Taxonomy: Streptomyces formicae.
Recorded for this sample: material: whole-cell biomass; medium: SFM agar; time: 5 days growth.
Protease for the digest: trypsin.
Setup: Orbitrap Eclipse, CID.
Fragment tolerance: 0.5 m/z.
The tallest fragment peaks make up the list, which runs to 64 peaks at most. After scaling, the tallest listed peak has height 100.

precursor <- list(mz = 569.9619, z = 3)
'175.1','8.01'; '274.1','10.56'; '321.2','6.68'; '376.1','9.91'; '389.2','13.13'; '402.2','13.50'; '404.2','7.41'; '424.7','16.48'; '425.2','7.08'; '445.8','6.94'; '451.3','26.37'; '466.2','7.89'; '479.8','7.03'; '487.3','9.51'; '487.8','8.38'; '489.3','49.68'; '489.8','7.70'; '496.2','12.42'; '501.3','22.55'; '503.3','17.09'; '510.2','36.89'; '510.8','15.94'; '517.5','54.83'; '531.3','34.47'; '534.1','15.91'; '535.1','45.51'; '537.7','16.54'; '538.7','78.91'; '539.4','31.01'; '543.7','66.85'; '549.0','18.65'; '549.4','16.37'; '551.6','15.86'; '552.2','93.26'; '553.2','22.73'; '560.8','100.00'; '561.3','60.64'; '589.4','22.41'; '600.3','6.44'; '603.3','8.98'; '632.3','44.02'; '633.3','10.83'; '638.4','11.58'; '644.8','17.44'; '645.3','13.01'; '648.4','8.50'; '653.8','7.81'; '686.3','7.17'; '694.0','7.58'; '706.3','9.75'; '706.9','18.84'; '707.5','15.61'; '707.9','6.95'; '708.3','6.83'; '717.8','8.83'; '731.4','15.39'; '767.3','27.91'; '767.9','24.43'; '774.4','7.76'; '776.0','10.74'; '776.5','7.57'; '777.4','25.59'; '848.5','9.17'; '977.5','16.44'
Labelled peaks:
y1 +R 175.1
y2 +V 274.1
y3 +Q 402.2
y4 +E 531.3
y5 +T 632.3
y6 +V 731.4
y8^2+ +AE 466.2
b2 +[TMTpro]-DE 549.4
b3 +V 648.4
b4 +E 777.4
b5 +A 848.5
b6 +E 977.5
b6^2+ 489.3
b7^2+ +V 538.7
b8^2+ +T 589.4
b9^2+ +E 653.8
b10^2+ +Q 717.8
b11^2+ +V 767.3
y11^2+ or b9-H2O^2+ 644.8
y5 iso1 633.3
Top candidate: [TMTpro]-DEVEAEVTEQVR
Reliability: good
Modifications: a TMTpro tag on the N-terminus; Molecular formula: C65[13C]7H119N17[15N]2O28; Theoretical neutral mass: 1706.8647 Da; Mass error: -0.5 ppm; Matched intensity: 32%; Taxon: Streptomyces formicae; Neutral mass: 1706.864 Da